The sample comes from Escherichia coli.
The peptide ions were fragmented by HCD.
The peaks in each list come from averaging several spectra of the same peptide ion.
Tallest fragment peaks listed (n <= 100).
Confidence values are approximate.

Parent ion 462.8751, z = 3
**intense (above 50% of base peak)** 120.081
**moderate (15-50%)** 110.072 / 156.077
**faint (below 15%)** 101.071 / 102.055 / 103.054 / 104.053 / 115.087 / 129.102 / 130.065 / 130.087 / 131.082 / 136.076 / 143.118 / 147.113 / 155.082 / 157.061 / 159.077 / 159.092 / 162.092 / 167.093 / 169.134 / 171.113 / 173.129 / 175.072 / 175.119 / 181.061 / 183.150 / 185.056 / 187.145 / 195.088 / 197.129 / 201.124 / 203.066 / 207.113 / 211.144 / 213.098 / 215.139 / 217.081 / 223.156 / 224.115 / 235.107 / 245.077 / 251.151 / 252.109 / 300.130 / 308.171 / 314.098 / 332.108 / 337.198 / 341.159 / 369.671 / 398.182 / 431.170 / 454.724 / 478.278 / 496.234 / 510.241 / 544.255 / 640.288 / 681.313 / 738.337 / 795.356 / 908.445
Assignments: y(1) +H at 156.077; y(2) +G at 213.098; y(3) +S at 300.130; y(4) +M at 431.170; y(5) +L at 544.255; y(6) +H at 681.313; y(6)^2 at 341.159; y(7) +G at 738.337; y(7)^2 at 369.671; y(8) +G at 795.356; y(8)^2 at 398.182; y(9) +I at 908.445; y(9)^2 at 454.724; b(2) +FS at 235.107; y(2)-H2O at 195.088; y(10)-H2O^2 at 510.241; a(2) at 207.113; internal IG-CO at 143.118; internal IG at 171.113; internal SD-CO at 175.072; internal SD-H2O at 185.056; internal SD at 203.066; internal DE-CO at 217.081; internal HL-CO at 223.156; internal DE at 245.077; internal HL at 251.151; internal GGH at 252.109; internal GHL at 308.171; internal SDE-H2O at 314.098; internal SDE at 332.108; immonium E at 102.055; immonium M at 104.053; immonium H at 110.072; immonium F at 120.081
Matches:
* FSDEIGGHLMSGH | high
Modified residues: none; Chemical formula: C59H87N17O20S; Calculated monoisotopic mass: 1385.6034 Da; Share of listed intensity explained: 76%; Backbone bonds with an ion: 10 of 12; Taxon: Escherichia coli